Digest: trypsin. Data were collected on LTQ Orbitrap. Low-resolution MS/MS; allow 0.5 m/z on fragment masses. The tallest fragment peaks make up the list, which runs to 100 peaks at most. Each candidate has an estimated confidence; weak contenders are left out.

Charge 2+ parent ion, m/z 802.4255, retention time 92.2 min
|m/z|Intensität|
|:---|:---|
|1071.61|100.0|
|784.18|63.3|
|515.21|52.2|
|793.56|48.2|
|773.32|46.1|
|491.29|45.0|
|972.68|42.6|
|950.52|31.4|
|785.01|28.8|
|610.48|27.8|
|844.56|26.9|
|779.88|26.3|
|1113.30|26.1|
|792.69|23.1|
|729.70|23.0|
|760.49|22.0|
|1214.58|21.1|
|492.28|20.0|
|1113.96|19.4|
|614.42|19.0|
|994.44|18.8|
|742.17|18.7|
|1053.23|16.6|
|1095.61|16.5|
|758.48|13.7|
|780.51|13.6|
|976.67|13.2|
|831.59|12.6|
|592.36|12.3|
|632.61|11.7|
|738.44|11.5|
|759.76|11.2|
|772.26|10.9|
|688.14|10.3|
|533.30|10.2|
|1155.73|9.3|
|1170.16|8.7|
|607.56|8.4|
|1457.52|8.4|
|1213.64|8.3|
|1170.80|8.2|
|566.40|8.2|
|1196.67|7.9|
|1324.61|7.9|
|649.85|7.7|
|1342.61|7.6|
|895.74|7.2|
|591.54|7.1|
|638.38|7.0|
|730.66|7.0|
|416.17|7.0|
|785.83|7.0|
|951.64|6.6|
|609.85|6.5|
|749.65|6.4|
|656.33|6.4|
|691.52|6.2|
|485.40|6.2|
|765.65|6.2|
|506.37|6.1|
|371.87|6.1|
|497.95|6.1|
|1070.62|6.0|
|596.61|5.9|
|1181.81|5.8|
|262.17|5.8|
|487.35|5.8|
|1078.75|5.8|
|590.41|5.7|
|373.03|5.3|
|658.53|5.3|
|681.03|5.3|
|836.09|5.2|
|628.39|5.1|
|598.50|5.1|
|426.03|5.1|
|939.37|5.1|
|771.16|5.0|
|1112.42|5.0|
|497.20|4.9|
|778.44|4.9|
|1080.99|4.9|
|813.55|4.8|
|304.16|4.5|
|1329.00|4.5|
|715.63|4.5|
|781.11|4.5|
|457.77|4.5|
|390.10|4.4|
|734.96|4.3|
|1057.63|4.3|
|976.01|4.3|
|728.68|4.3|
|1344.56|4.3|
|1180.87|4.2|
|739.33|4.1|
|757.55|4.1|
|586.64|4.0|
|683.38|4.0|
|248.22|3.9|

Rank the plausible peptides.
GAFGTVVQAYLTQDK[Label:13C(6)] (prob. 0.99)

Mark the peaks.
248.22 [a3], 497.20 [y4], 515.21 [b6-H2O], 533.30 [b6], 592.36 [y5-H2O], 610.48 [y5], 614.42 [b7-H2O], 729.70 [y13-H2O^2], 738.44 [y13^2], 760.49 [b8], 773.32 [y6], 793.56 [prec-H2O^2], 813.55 [b9-H2O], 831.59 [b9], 844.56 [y7], 972.68 [y8], 994.44 [b10], 1071.61 [y9], 1170.80 [y10]

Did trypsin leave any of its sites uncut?
No.

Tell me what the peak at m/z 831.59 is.
The ion at m/z 831.59 is b9, corresponding to the first 9 residues (GAFGTVVQA), charge 1+.

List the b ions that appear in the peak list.
b6, b8, b9 and b10.